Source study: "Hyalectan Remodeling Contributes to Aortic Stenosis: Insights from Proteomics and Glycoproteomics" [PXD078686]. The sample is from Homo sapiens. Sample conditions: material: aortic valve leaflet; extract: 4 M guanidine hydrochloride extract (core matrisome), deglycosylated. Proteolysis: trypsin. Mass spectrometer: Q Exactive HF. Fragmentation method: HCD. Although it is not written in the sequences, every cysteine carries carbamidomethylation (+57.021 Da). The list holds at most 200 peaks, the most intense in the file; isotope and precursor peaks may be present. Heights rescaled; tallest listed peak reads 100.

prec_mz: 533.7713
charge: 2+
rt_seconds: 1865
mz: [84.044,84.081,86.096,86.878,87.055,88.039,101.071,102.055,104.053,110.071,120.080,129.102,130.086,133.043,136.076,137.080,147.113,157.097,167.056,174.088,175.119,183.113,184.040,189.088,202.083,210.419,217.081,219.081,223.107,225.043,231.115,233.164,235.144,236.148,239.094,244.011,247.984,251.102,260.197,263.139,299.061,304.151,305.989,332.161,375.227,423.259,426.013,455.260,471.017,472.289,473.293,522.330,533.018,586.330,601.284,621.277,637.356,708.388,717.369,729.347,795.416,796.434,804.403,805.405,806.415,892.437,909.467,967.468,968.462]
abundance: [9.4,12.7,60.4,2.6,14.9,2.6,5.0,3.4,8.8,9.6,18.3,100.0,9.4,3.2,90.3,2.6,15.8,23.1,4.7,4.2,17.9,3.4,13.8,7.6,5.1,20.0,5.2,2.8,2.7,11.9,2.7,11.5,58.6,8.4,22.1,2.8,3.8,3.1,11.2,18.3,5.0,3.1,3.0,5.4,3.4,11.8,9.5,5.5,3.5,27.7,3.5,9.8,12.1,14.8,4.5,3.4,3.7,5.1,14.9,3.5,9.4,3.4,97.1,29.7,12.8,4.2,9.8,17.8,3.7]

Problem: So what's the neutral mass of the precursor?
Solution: Mass (neutral) 1065.528 Da, computed as (m/z − 1.00728) × 2.

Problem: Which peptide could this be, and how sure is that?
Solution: VYSMNPSIR (99%)

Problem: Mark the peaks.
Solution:
mz,ion
175.119,y1
472.289,y4
586.330,y5
717.369,y6
804.403,y7
967.468,y8
263.139,b2
455.260,y4-NH3
332.161,b3-H2O
235.144,a2
219.081,int. SM
223.107,int. YS-CO
251.102,int. YS
86.096,imm L/I
87.055,imm N
104.053,imm M
136.076,imm Y
137.080,imm Y M+1
236.148,a2 M+1
473.293,y4 M+1
805.405,y7 M+1
806.415,y7 M+2
968.462,y8 M+1

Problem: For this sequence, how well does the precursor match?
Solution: Using the theoretical m/z of 533.7711, one obtains an error of +0.3 ppm.

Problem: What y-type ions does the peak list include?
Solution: y1, y4, y5, y6, y7 and y8.